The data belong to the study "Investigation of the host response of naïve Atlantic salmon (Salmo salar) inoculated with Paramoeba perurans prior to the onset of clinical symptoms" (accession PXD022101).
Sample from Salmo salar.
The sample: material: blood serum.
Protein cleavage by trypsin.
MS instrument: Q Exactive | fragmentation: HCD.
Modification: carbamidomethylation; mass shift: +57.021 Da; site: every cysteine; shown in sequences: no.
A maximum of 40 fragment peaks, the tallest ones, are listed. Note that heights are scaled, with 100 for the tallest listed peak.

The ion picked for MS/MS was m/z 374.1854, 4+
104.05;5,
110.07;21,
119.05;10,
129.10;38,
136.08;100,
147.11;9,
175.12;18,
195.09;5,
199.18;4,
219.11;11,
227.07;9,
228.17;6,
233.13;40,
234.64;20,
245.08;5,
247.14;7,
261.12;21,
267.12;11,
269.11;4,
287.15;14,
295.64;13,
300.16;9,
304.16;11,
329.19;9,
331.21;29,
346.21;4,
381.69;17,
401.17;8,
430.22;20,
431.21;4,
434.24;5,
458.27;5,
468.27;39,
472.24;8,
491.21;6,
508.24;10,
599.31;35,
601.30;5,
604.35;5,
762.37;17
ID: VKEDYPYMHGVR - almost certain
Modified residues: none; Explained intensity: 71%; Bonds covered: 8 of 11; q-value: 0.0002
Peak identities: y1 at 175.12, y3 at 331.21, y4 at 468.27, y4++ at 234.64, y5 at 599.31, y5++ at 300.16, y6 at 762.37, y6++ at 381.69, y7++ at 430.22, y7+++ at 287.15, b2 at 228.17, b4 at 472.24, internal HG at 195.09, internal ED-H2O at 227.07, internal YP-CO at 233.13, internal ED at 245.08, internal YP at 261.12, internal MH at 269.11, imm(M) at 104.05, imm(H) at 110.07, imm(Y) at 136.08